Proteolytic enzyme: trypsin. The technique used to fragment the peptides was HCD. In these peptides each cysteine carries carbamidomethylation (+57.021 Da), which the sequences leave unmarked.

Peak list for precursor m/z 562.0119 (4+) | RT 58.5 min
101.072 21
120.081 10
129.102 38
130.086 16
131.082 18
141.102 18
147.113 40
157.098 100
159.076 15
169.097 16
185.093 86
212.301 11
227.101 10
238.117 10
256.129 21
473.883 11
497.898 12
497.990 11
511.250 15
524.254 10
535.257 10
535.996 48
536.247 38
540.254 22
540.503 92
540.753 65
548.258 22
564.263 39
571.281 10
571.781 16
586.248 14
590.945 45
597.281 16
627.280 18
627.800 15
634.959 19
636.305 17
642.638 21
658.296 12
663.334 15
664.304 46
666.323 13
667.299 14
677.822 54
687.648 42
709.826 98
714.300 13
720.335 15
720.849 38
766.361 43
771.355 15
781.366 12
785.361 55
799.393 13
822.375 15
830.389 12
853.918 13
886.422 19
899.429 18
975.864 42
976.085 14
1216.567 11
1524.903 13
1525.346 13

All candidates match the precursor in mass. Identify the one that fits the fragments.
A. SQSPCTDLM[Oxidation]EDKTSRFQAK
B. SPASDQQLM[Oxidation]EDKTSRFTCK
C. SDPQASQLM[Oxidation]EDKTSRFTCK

The answer is B.

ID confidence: confident
Fragment assignments: immonium Q (101.07); immonium F (120.08); y_1-18 (129.10); y_1-17 (130.09); y_1 (147.11); a_2 (157.10); b_2 (185.09); b_3-18 (238.12); b_3 (256.13); y_12^3 (511.25); y_18^4 (540.25); b_15^3 (564.26); y_9^2 (571.78); b_6 (586.25); y_10-17^2 (627.80); y_15^3 (634.96); y_10^2 (636.31); y_11-64^2 (677.82); y_17^3 (687.65); y_11^2 (709.83); b_7 (714.30); y_12^2 (766.36); y_6-17 (781.37); y_13^2 (830.39); y_7 (899.43)